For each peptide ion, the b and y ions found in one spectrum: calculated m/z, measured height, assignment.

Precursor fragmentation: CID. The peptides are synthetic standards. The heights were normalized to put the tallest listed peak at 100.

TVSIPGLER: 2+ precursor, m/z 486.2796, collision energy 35
175.1190 : 1% (y1+)
201.1234 : 32% (b2+)
286.1635 : 3% (y5++)
288.1554 : 5% (b3+)
386.2216 : 1% (y7++)
401.2395 : 12% (b4+)
474.2671 : 3% (y4+)
571.3198 : 71% (y5+)
684.4039 : 5% (y6+)
771.4359 : 100% (y7+)

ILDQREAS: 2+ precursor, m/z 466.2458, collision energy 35
177.0870 : 2% (y2+)
227.1754 : 30% (b2+)
342.2024 : 8% (b3+)
353.1617 : 2% (y6++)
378.2060 : 3% (b6++)
409.7038 : 7% (y7++)
413.7245 : 48% (b7++)
590.2892 : 12% (y5+)
626.3621 : 2% (b5+)
705.3162 : 100% (y6+)
755.4046 : 5% (b6+)
818.4003 : 10% (y7+)
826.4418 : 5% (b7+)

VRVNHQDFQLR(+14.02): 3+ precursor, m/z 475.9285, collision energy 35
189.1346 : 11% (y1+)
256.1768 : 3% (b2+)
289.1765 : 3% (y4++)
302.2187 : 21% (y2+)
303.6772 : 41% (b5++)
346.6899 : 3% (y5++)
355.2452 : 2% (b3+)
367.7065 : 99% (b6++)
410.7192 : 28% (y6++)
425.2199 : 83% (b7++)
430.2773 : 25% (y3+)
469.2881 : 35% (b4+)
498.7541 : 8% (b8++)
536.2701 : 2% (y8++)
562.7834 : 15% (b9++)
577.3456 : 71% (y4+)
585.8044 : 6% (y9++)
606.3470 : 81% (b5+)
619.3254 : 7% (b10++)
663.8549 : 1% (y10++)
692.3726 : 100% (y5+)
734.4056 : 1% (b6+)
820.4312 : 24% (y6+)
849.4326 : 1% (b7+)

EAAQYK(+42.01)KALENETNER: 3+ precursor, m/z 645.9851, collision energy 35
201.0870 : 2% (b2+)
260.1297 : 2% (y4++)
272.1241 : 4% (b3+)
304.1616 : 10% (y2+)
324.6510 : 1% (y5++)
381.6725 : 25% (y6++)
400.1827 : 7% (b4+)
418.2045 : 28% (y3+)
431.2269 : 2% (b7++)
446.1938 : 7% (y7++)
466.7455 : 18% (b8++)
502.7358 : 9% (y8++)
519.2521 : 100% (y4+)
523.2875 : 20% (b9++)
538.2543 : 4% (y9++)
563.2460 : 8% (b5+)
587.8088 : 24% (b10++)
602.3018 : 38% (y10++)
687.3546 : 49% (y11++)
709.3515 : 53% (b12++)
733.3515 : 14% (b6+)
759.8754 : 11% (b13++)
762.3376 : 81% (y6+)
768.8863 : 97% (y12++)
816.8969 : 3% (b14++)
832.9156 : 33% (y13++)
861.4465 : 3% (b7+)
868.4341 : 40% (y14++)
881.4182 : 7% (b15++)
891.3802 : 64% (y7+)
903.9527 : 4% (y15++)
932.4836 : 8% (b8+)
1004.4644 : 8% (y8+)
1045.5676 : 9% (b9+)
1075.5015 : 2% (y9+)
1174.6102 : 4% (b10+)

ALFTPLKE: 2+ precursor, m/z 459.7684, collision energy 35
148.0604 : 5% (y1+)
185.1284 : 29% (b2+)
276.1554 : 7% (y2+)
332.1969 : 12% (b3+)
367.7078 : 23% (y6++)
386.2418 : 2% (b7++)
389.2395 : 2% (y3+)
424.2498 : 2% (y7++)
433.2445 : 22% (b4+)
486.2922 : 43% (y4+)
587.3399 : 37% (y5+)
643.3813 : 6% (b6+)
734.4083 : 100% (y6+)
771.4763 : 15% (b7+)

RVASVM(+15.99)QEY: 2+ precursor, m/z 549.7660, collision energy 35
182.0812 : 11% (y1+)
256.1768 : 2% (b2+)
311.1237 : 5% (y2+)
327.2139 : 10% (b3+)
330.6785 : 4% (b6++)
394.7078 : 6% (b7++)
414.2459 : 5% (b4+)
439.1823 : 7% (y3+)
459.2291 : 100% (b8++)
513.3143 : 22% (b5+)
586.2177 : 12% (y4+)
660.3497 : 20% (b6+)
685.2861 : 2% (y5+)
772.3182 : 6% (y6+)
788.4083 : 16% (b7+)
843.3553 : 2% (y7+)
917.4509 : 24% (b8+)

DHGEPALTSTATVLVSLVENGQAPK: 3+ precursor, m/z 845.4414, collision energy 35
244.1656 : 5% (y2+)
315.2027 : 14% (y3+)
439.1572 : 3% (b4+)
443.2613 : 3% (y4+)
500.2827 : 8% (y5+)
571.3142 : 2% (y11++)
614.3256 : 19% (y6+)
627.8563 : 1% (y12++)
640.8095 : 6% (b13++)
697.3515 : 9% (b14++)
720.3311 : 2% (b7+)
727.9143 : 3% (y14++)
743.3682 : 20% (y7+)
746.8857 : 25% (b15++)
790.4017 : 14% (b16++)
821.3788 : 3% (b8+)
896.4780 : 21% (b18++)
955.5208 : 9% (y9+)
960.9993 : 17% (b19++)
1009.4585 : 2% (b10+)
1018.0208 : 9% (b20++)
1042.5527 : 11% (y10+)
1046.5315 : 10% (b21++)
1048.5835 : 2% (y21++)
1080.4956 : 2% (b11+)
1110.5608 : 64% (b22++)
1113.1049 : 2% (y22++)
1141.6212 : 5% (y11+)
1146.0793 : 100% (b23++)
1194.6057 : 2% (b24++)
1254.7052 : 3% (y12+)
1280.6117 : 6% (b13+)
1393.6958 : 1% (b14+)
1492.7642 : 5% (b15+)

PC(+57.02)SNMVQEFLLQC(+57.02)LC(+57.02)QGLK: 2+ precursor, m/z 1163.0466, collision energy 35
345.1227 : 2% (b3+)
445.2769 : 4% (y4+)
459.1656 : 10% (b4+)
560.2861 : 3% (y9++)
590.2061 : 19% (b5+)
605.3076 : 25% (y5+)
616.8281 : 2% (y10++)
689.2745 : 21% (b6+)
690.3623 : 14% (y11++)
718.3916 : 19% (y6+)
754.8836 : 6% (y12++)
817.3331 : 18% (b7+)
818.9129 : 5% (y13++)
868.4471 : 6% (y14++)
878.4222 : 82% (y7+)
946.3757 : 22% (b8+)
990.9888 : 15% (y16++)
1006.4808 : 67% (y8+)
1034.5049 : 17% (y17++)
1093.4441 : 22% (b9+)
1114.5201 : 4% (y18++)
1119.5649 : 100% (y9+)
1206.5282 : 30% (b10+)
1232.6489 : 52% (y10+)
1319.6123 : 30% (b11+)
1379.7174 : 45% (y11+)
1447.6708 : 21% (b12+)
1508.7600 : 32% (y12+)
1607.7015 : 3% (b13+)
1636.8186 : 45% (y13+)
1720.7855 : 6% (b14+)
1735.8870 : 12% (y14+)
1866.9275 : 2% (y15+)
1880.8162 : 1% (b15+)